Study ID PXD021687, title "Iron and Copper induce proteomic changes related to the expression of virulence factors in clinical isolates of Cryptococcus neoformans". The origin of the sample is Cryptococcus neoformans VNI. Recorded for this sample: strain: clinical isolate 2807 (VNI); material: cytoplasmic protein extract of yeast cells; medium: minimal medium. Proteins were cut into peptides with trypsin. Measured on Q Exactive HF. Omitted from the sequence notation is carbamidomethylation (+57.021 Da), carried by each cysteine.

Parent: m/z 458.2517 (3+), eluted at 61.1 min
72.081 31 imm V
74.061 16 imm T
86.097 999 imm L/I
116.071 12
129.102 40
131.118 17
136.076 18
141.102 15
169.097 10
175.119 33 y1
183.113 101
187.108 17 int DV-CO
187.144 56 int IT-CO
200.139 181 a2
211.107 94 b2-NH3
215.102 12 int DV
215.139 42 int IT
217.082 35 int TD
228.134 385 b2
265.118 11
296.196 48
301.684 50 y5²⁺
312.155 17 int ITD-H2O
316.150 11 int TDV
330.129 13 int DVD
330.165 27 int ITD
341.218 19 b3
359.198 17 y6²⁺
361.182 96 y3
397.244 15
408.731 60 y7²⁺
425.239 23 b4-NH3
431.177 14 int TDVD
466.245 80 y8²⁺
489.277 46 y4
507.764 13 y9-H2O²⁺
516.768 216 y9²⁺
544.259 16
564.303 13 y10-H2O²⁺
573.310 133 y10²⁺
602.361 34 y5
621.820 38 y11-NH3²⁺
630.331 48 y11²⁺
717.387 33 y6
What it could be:
1. LNITDVDLKGER | 99%
Modified residues: none | Mass error: -1.8 ppm | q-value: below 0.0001 | Protein match: Phosphoglycerate kinase (CNAG_03358, J9VQN8) | Species: Cryptococcus neoformans | Observed mass: 1371.733 Da | Residues the ladder does not order: G10-E11